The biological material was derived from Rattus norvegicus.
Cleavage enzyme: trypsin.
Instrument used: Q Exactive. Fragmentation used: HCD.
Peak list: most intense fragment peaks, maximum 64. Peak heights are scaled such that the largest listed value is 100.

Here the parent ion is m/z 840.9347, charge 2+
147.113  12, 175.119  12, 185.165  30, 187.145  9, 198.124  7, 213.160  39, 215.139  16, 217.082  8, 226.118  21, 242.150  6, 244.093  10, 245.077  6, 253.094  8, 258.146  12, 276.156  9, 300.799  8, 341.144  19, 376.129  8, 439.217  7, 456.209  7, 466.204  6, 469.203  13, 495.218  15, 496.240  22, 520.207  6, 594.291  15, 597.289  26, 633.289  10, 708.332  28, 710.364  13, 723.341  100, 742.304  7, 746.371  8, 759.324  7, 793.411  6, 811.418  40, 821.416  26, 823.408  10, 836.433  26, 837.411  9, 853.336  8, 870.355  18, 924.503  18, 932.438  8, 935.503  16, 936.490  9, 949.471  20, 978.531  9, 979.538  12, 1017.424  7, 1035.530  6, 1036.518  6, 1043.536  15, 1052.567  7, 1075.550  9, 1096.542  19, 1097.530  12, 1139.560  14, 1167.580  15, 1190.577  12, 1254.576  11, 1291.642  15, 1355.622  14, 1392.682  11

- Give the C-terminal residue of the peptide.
  Arginine, written R.

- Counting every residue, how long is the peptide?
  Number of residues: 15.

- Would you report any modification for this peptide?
  Yes, report deamidation on N5 and oxidation on M7.

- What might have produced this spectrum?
  LVITN[Deamidated]GM[Oxidation]VIPNYSSR [confident]

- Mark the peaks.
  {"175.12": "y1 +R", "723.34": "y6", "836.43": "y7 +I", "935.50": "y8 +V", "1139.56": "y10 +GM[Oxidation]", "1254.58": "y11 +N[Deamidated]", "1355.62": "y12 +T", "213.16": "b2 +LV", "746.37": "b7", "495.22": "y4-NH3", "1075.55": "y10-CH4SO", "1190.58": "y11-CH4SO", "185.17": "a2"}

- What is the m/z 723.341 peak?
  It is y6 at m/z 723.341: the last 6 residues (PNYSSR), charge 1+.

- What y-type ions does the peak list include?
  y1, y6, y7, y8, y10, y11 and y12.

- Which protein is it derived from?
  Urocanate hydratase (Uroc1, D3ZIC2), residues 174 to 188.